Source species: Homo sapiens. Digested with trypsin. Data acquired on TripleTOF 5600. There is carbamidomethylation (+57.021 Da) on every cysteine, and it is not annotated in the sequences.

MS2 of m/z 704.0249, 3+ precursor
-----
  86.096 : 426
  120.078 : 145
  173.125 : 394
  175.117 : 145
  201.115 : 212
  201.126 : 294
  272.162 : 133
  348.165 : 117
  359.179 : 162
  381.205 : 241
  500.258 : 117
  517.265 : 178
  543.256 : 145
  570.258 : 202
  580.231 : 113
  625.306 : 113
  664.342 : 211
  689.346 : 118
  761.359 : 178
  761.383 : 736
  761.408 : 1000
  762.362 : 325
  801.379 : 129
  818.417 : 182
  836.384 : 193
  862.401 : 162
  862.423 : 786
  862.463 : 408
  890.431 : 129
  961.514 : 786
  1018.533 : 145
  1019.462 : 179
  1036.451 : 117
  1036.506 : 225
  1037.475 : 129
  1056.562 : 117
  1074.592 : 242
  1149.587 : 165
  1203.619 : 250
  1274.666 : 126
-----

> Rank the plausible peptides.
SIAANMTFAEIVTPFNIDR
Estimated probability: 99%

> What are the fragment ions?
175.12 y1
517.27 y4
664.34 y5
761.38 y6
381.21 y6(2+)
961.51 y8
1074.59 y9
1203.62 y10
1274.67 y11
201.13 b2
272.16 b3
836.38 b8
818.42 y14-H2O(2+)
1019.46 b10-NH3
173.13 a2
86.10 Imm-L/I
120.08 Imm-F

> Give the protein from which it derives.
DNA-directed RNA polymerase II subunit RPB1 (POLR2A, P24928), residues 383 to 401.

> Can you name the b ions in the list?
b2, b3 and b8.

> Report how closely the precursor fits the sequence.
-1.7 ppm, based on a calculated m/z of 704.0261.